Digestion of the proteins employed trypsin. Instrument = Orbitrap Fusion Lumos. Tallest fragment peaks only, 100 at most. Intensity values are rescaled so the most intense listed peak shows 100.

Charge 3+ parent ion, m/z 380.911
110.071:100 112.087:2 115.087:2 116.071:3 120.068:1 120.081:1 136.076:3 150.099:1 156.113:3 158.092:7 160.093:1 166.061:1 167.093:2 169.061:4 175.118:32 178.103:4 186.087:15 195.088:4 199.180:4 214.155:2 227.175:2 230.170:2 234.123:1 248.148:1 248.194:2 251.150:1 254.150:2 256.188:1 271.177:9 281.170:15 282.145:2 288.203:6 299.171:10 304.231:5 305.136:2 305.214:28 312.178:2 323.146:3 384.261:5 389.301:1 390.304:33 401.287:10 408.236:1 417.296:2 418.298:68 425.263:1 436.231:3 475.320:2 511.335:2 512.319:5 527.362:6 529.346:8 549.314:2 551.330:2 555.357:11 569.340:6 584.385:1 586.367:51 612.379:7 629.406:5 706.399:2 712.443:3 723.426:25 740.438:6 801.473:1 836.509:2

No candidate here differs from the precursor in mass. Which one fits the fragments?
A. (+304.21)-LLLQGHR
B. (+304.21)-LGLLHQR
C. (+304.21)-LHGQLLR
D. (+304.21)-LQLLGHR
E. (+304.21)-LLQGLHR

Choose C, (+304.21)-LHGQLLR.

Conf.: near certain, 99%
Fragment matches:
110.071 immonium H
112.087 immonium R-NH3
158.092 y1-NH3
167.093 internal HG-CO
175.118 y1
186.087 internal GQ
195.088 internal HG
199.180 internal LL-CO
227.175 internal LL
271.177 y2-NH3
288.203 y2
299.171 internal GQL
305.214 tag ion
323.146 internal HGQ
384.261 y3-NH3
390.304 a1
401.287 y3
418.298 b1
436.231 internal HGQL
511.335 y4-H2O
512.319 y4-NH3
527.362 a2
529.346 y4
555.357 b2
569.340 y5-NH3
584.385 a3
586.367 y5
612.379 b3
706.399 y6-NH3
712.443 a4
723.426 y6
740.438 b4